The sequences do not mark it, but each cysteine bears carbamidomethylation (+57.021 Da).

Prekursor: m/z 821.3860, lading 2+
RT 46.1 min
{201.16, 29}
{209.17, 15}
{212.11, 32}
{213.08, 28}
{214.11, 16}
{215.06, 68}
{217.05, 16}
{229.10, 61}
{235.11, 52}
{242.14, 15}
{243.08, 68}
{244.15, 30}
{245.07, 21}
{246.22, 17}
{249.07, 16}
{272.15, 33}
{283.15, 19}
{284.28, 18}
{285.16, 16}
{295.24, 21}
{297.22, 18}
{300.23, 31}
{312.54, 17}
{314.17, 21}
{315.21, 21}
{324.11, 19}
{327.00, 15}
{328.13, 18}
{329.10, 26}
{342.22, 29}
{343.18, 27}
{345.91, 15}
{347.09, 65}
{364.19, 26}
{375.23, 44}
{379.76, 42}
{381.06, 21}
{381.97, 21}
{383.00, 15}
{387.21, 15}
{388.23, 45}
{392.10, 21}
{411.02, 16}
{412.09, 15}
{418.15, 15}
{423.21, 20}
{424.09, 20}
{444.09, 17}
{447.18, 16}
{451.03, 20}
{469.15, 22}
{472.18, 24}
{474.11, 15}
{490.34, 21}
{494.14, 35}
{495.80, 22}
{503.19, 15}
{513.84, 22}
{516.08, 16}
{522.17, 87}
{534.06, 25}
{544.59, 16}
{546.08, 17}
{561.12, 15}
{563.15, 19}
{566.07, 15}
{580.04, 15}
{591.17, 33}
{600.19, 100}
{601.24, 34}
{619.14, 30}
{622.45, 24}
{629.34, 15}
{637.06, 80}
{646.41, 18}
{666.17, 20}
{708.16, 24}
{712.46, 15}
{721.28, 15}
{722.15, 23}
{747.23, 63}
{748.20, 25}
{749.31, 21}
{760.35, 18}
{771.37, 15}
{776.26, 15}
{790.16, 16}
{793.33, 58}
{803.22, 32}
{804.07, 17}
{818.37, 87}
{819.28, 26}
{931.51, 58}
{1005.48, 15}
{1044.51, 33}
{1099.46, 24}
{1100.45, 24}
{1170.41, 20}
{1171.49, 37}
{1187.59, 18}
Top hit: SM(+15.99)M(+15.99)SELLAFPDVNR
Estimated probability: 99%
Modifications: oxidation on M2 and oxidation on M3; Calculated mass: 1640.7538 Da; Share of listed intensity explained: 23%; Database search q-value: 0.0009; Source protein: Uncharacterized aromatic compound monooxygenase YhjG (yhjG, O07561); Order taken from the database: S1-M2, M3-S4, V12-R14
Peak annotations:
b(2)-H2O 217.05
b(2) 235.11
b(3)-H2O 364.19
y(3) 388.23
b(4)-H2O 451.03
b(4) 469.15
y(4) 503.19
b(5)-H2O 580.04
y(5) 600.19
y(5)+i 601.24
y(6) 747.23
y(6)+i 748.20
y(7) 818.37
y(7)+i 819.28
y(8) 931.51
y(9) 1044.51

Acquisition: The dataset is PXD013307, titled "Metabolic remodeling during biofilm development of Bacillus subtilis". Organism: Bacillus subtilis subsp. subtilis NCIB 3610 = ATCC 6051 = DSM 10. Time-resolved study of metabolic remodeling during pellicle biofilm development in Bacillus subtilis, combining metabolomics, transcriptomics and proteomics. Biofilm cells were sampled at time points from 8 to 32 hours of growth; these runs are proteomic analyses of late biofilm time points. Recorded for this sample: strain: NCIB 3610; material: pellicle biofilm cells; time: 28 h. Protease: trypsin. Precursors were fragmented using HCD. Fragment m/z values are accurate only to about 0.5.